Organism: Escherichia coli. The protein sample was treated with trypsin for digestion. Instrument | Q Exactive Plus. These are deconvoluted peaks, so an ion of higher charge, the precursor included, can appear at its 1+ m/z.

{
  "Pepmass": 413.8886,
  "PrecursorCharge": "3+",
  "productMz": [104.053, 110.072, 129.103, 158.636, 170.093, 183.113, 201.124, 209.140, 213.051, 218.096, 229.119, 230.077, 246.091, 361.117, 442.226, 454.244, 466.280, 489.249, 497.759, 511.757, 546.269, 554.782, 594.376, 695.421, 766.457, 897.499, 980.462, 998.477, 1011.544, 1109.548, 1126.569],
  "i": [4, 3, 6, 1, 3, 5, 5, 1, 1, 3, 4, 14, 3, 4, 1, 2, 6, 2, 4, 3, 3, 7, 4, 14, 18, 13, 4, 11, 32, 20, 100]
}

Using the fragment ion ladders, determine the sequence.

The 3+ precursor ion, m/z 413.8886, has neutral mass 1238.644 Da.

y ladder, read from the C-terminal end, beginning with water plus a proton (19.018):
y(n) 466.280: +447.262 = a gap (residues unknown)
y(n) 594.376: +128.096 = K
y(n) 695.421: +101.045 = T
y(n) 766.457: +71.036 = A
y(n) 897.499: +131.042 = M
y(n) 1011.544: +114.045 = N
y(n) 1126.569: +115.025 = D
Difference between MH+ and the last y ion: 113.08 = L/I

Partial sequence: LDNMATK<gap 447.262>. Each L may be isoleucine.

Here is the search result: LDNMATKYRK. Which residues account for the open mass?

Gap 447.262 -> YRK (447.259)
The whole peptide comes to 1238.644 Da, against 1238.644 measured.

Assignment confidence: firm, 99%
Annotated peaks: 104.05 (imm. M), 129.10 (y1-H2O), 201.12 (a2), 218.10 (internal NM-CO), 229.12 (b2), 230.08 (internal DN), 246.09 (internal NM), 361.12 (internal DNM), 466.28 (y3), 497.76 (y8-NH3++), 554.78 (y9-H2O++), 594.38 (y4), 695.42 (y5), 766.46 (y6), 897.50 (y7), 1011.54 (y8), 1109.55 (y9-NH3), 1126.57 (y9)